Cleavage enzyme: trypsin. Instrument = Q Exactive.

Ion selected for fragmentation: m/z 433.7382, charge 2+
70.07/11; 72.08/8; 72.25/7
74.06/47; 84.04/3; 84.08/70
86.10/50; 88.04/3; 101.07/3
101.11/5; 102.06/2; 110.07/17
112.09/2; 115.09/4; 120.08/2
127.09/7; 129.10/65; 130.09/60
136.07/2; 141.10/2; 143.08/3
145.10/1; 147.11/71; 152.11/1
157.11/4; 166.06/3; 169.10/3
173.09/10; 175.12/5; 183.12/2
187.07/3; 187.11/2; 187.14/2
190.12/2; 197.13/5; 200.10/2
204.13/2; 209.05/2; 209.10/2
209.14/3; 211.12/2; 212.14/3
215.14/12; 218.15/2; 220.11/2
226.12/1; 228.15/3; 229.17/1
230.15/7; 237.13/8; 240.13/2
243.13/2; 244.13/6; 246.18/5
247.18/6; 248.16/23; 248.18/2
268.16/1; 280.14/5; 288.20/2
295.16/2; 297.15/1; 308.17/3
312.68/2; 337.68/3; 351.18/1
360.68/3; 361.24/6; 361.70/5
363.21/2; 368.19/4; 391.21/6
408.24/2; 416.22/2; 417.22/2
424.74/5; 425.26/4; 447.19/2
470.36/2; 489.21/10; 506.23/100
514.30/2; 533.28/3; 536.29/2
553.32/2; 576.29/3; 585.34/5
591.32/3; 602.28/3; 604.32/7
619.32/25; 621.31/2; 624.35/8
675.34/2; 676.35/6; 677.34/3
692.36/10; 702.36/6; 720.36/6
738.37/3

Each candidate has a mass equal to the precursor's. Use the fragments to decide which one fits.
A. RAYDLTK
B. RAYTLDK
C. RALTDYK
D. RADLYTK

Answer: A
Matched fragment ions of the b and y series: 9 for A, 5 for B, 4 for C and 6 for D.

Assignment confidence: 0.99
Fragment matches:
147.11: y1
248.16: y2
361.24: y3
228.15: b2
391.21: b3
506.23: b4
619.32: b5
720.36: b6
360.68: b6++
129.10: y1-H2O
130.09: y1-NH3
230.15: y2-H2O
621.31: y5-H2O
692.36: y6-H2O
211.12: b2-NH3
489.21: b4-NH3
602.28: b5-NH3
702.36: b6-H2O
363.21: a3
591.32: a5
424.74: parent-H2O++
187.14: internal LT-CO
197.13: internal LT-H2O
215.14: internal LT
74.06: imm(T)
84.08: imm(K-NH3)
86.10: imm(L/I)
88.04: imm(D)
101.11: imm(K)
112.09: imm(R-NH3)
136.07: imm(Y)